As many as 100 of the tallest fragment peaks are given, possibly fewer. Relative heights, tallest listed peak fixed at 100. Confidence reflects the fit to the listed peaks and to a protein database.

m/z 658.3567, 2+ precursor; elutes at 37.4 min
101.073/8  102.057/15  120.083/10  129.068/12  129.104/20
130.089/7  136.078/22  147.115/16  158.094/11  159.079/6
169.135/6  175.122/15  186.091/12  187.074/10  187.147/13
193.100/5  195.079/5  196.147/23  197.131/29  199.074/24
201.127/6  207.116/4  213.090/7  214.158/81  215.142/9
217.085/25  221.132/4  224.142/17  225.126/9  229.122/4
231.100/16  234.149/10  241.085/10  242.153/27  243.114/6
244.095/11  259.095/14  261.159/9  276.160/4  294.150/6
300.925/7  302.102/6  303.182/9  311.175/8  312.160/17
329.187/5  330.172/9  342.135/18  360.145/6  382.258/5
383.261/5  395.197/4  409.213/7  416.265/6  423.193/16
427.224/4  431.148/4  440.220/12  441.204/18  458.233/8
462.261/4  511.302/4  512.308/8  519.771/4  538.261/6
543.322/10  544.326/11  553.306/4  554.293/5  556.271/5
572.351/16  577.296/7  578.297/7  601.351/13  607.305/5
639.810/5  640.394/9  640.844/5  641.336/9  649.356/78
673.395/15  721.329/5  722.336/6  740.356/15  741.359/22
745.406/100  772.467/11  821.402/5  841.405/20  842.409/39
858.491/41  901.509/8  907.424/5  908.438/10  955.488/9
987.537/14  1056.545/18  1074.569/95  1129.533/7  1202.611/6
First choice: QISELSGGQLQR - 0.90
Modified residues: none
Calculated monoisotopic mass: 1314.6892 Da
Precursor mass error: +7.3 ppm
Cleavages seen: 9 of 11
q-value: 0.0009
Neutral mass: 1314.699 Da
Peak assignments: 175.122 is y1, 303.182 is y2, 416.265 is y3, 544.326 is y4, 601.351 is y5, 745.406 is y7, 858.491 is y8, 987.537 is y9, 1074.569 is y10, 242.153 is b2, 329.187 is b3, 458.233 is b4, 158.094 is y1-NH3, 224.142 is b2-H2O, 225.126 is b2-NH3, 311.175 is b3-H2O, 312.160 is b3-NH3, 440.220 is b4-H2O, 441.204 is b4-NH3, 553.306 is b5-H2O, 554.293 is b5-NH3, 101.073 is a1, 214.158 is a2, 649.356 is parent-H2O++, 186.091 is int GQ, 199.074 is int SE-H2O, 201.127 is int IS, 217.085 is int SE, 243.114 is int GGQ, 330.172 is int ISE, 102.057 is imm. E
Probably co-isolated: EETLTYDEVSK (2+), giving 147.115 is y1, 234.149 is y2, 259.095 is b2, 360.145 is b3, 462.261 is y4, 740.356 is y6, 841.405 is y7

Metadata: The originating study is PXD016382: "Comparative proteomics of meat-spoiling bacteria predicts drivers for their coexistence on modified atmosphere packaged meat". Sample details: material: bacterial cells; medium: meat simulation medium; time: exponential growth phase. The proteins were cleaved with trypsin. MS/MS on Q Exactive HF-X, fragmentation by HCD.